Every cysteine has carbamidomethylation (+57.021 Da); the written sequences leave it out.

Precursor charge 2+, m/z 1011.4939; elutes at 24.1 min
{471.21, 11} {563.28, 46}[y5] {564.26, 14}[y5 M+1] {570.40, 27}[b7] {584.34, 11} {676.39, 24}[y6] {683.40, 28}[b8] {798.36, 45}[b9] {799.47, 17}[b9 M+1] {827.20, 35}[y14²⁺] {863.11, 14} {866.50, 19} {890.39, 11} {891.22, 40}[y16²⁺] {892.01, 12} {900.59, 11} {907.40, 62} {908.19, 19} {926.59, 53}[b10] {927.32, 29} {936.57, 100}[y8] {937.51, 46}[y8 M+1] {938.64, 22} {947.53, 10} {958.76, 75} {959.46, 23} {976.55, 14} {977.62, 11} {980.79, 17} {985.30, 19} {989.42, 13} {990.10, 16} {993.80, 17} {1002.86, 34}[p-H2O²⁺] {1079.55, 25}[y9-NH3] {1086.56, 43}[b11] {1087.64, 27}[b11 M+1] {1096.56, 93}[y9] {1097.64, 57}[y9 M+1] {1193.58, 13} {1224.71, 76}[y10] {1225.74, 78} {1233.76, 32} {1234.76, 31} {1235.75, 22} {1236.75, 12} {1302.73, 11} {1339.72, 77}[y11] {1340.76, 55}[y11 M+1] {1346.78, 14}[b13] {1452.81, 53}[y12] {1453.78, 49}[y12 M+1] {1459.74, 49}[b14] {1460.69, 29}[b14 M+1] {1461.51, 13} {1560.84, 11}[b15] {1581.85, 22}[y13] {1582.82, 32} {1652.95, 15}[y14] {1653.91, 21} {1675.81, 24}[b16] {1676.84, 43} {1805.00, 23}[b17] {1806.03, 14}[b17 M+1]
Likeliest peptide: VAAGAAEIDKCPYITDEAK, probability 0.99
Theoretical neutral mass: 2020.9776 Da | Mass error: -2.1 ppm | Bonds covered: 13 of 18 | Order taken from the database: V1-A3, G4-A5, P12-Y13, A18-K19

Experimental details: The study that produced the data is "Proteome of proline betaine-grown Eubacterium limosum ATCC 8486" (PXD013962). The sample was prepared from Eubacterium limosum. Anaerobic cultures harvested at OD600 0.45; cryogrinding, RIPA and urea/thiourea lysis, TCA precipitation, trypsin digestion; 2D LC (high-pH C18, 8 fractions, then low-pH C18) on Orbitrap Fusion with CID/ETD ion-trap MS2. The protease here was trypsin. Acquisition was done on Orbitrap Fusion. Fragment m/z values are accurate only to about 0.5.